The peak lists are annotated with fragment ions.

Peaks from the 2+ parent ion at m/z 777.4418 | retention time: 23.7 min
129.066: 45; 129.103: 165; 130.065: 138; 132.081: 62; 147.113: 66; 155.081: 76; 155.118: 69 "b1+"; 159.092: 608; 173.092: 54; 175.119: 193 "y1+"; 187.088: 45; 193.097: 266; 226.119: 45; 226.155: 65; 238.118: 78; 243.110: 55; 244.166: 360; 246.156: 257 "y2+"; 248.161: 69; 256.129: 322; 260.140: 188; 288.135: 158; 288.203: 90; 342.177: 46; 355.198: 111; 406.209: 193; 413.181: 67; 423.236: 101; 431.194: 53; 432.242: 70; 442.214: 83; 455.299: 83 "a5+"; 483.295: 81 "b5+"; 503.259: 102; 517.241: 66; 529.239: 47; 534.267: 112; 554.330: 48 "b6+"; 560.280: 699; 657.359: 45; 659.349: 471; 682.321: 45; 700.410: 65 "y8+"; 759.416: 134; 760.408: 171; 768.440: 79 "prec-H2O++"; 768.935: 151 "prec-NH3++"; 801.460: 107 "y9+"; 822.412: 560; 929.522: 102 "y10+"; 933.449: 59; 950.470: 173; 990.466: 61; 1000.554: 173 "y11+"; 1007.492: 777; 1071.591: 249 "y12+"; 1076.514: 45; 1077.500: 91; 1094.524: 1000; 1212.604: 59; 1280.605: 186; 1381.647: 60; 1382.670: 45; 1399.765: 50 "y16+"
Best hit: (+26.02)-KGTGIAAQTAGIAAAAR
Chance of being right: 30%
Neutral mass: 1552.869 Da

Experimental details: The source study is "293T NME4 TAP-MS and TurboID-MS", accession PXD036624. Organism: Homo sapiens. Experimental condition: strain: HEK293T; material: cells; treatment: bait: NME4. Protein cleavage by trypsin. Note that the data were acquired on Q Exactive HF with HCD fragmentation.